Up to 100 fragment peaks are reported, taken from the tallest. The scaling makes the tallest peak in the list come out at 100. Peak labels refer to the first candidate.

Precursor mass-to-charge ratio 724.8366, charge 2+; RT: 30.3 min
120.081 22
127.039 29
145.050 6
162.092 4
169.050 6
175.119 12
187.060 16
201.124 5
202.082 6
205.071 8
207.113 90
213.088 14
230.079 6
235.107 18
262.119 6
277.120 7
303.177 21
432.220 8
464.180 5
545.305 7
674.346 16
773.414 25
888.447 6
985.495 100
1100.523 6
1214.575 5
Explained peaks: y1 +R (175.119), y2 +Q (303.177), y3 +E (432.220), y4 +I (545.305), y5 +E (674.346), y6 +V (773.414), y7 +D (888.447), y8 +P (985.495), y9 +D (1100.523), y10 +N (1214.575), b2 +SF (235.107), b4 +ND (464.180), a2 (207.113), int. ND-CO (202.082), int. DP (213.088), int. ND (230.079), int. FN (262.119), imm(F) (120.081)
Matches: {"SFNDPDVEIEQR": "99%"}
Modified residues: none
Theoretical neutral mass: 1447.6579 Da
Mass error: +0.5 ppm
Matched intensity: 82%

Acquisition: Conditions of this sample: material: resting conidia. The peptides result from digestion with trypsin. Measurements were performed with Q Exactive as the instrument.